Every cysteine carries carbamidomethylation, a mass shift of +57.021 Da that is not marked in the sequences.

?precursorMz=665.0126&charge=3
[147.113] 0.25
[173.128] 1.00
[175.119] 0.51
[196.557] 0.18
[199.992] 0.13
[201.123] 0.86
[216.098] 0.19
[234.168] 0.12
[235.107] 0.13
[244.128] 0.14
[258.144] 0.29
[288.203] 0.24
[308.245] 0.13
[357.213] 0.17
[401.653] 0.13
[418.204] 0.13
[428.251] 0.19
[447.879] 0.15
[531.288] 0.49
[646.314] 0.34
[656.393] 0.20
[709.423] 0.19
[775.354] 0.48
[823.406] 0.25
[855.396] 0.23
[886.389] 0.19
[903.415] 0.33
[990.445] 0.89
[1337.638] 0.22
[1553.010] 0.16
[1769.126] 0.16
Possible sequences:
* TVVSGLVAYISQEDLQDR, 99%
Monoisotopic mass: 1992.0164 Da
Share of listed intensity explained: 75%
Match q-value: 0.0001
Protein: Tyrosine--tRNA ligase (YARS1, A0A671U9R7)
Residues whose order the peaks leave open: T1-V2, V3-V7, A8-I10, Q16-D17
Peak labels:
  175.119 y1
  418.204 y3
  531.288 y4
  646.314 y5
  775.354 y6
  903.415 y7
  990.445 y8
  1337.638 y11
  201.123 b2
  656.393 b7
  886.389 y7-17
  709.423 b8-18
  173.128 a2
  216.098 int. SQ
  235.107 int. AY
  244.128 int. VSG
  258.144 int. SGL
  357.213 int. VSGL

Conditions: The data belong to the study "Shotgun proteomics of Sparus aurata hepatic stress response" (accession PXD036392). Organism: Sparus aurata. Sample conditions: material: liver; trial: overcrowding; time: 54 days. The protein sample was treated with trypsin for digestion. Instrument | Q Exactive.